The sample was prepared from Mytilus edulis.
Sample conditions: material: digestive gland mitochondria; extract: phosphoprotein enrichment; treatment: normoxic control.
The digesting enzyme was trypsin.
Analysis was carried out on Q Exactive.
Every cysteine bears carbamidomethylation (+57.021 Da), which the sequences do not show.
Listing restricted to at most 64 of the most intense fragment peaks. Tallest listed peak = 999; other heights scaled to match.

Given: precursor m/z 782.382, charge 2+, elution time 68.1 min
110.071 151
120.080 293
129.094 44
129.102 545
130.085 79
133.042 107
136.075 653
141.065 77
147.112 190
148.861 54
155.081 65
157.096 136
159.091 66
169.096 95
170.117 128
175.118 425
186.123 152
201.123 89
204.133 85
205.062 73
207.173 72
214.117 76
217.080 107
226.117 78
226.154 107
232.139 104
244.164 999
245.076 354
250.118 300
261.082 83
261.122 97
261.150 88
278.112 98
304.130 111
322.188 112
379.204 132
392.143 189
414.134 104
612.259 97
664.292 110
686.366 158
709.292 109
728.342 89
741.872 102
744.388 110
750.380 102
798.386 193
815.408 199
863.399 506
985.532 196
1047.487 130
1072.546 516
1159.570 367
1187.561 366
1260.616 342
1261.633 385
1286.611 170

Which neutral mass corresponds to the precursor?
Neutral mass: 1562.749 Da; formula: (m/z − 1.00728) × 2.

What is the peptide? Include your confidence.
GVM[Oxidation]TSSGLEGHIFGR (prob. 99%)

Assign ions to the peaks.
110.071 immonium H, 120.080 immonium F, 129.102 a2, 157.096 b2, 175.118 y1, 232.139 y2, 304.130 b3, 379.204 y3, 686.366 y6, 750.380 prec-CH4SO^2, 798.386 y7-NH3, 815.408 y7, 1072.546 y10, 1159.570 y11, 1260.616 y12

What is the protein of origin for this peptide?
Glucose-methanol-choline oxidoreductase N-terminal domain-containing protein (MEDL_35639, A0A8S3SU81), residues 365 to 379; number of other genes with the same peptide: 1.

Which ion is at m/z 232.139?
m/z 232.139, ion y2, the last 2 residues (GR), charge 1+.

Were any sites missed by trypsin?
Missed sites: 0.